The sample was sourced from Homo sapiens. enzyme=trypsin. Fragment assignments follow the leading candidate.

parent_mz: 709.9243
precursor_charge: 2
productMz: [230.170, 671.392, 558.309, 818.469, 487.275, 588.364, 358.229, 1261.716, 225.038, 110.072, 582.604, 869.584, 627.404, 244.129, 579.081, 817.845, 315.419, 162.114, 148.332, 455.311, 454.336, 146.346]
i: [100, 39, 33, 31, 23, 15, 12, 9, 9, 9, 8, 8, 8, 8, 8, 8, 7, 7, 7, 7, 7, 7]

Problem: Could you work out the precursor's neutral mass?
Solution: Take the m/z, subtract 1.00728, multiply what remains by 2, and you get 1417.834 Da.

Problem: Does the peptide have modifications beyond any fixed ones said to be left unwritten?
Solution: Yes. Reportable: a TMT 6/10/11-plex tag on the N-terminus and a TMT 6/10/11-plex tag on K6.

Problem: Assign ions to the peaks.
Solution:
244.129  y2
358.229  b1
487.275  b2
558.309  b3
671.392  b4
818.469  b5
588.364  b6^2+
230.170  cleaved tag

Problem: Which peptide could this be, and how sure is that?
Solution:
1) (+229.16)-QEALFK(+229.16)PQ	99%

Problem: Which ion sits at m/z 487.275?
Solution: m/z 487.275 represents b2, namely the first 2 residues (QE), charge 1+.